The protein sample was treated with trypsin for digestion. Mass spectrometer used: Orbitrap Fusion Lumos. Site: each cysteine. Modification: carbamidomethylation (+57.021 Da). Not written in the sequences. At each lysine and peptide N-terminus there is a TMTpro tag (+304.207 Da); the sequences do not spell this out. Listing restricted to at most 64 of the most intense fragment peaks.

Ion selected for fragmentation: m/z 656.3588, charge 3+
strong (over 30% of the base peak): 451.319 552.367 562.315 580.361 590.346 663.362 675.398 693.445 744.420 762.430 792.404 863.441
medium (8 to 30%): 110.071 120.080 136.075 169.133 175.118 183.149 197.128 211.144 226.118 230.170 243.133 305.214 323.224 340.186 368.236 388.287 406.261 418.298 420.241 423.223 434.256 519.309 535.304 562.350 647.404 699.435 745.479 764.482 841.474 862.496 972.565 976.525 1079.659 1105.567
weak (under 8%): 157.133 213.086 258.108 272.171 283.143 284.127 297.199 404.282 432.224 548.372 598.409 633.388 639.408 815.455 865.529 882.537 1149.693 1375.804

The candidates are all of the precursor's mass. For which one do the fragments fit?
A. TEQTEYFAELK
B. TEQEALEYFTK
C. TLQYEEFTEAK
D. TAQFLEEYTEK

Selected: B, TEQEALEYFTK. Series b and y, matched ions: 6 for A, 11 for B, 3 for C and 3 for D.

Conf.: 0.99
Ions assigned: [(120.080, "F immonium"), (136.075, "Y immonium"), (305.214, "tag ion"), (406.261, "b1"), (451.319, "y1"), (535.304, "b2"), (552.367, "y2"), (663.362, "b3"), (699.435, "y3"), (792.404, "b4"), (862.496, "y4"), (863.441, "b5"), (976.525, "b6"), (1105.567, "b7")]
Further peaks fit a co-eluting peptide: EQISPLETALEK, charge 3, m/z 656.05; its peaks: b2 562.315, y2 580.361, b3 675.398, y3 693.445, b4 762.430, y4 764.482, y5 865.529, b6 972.565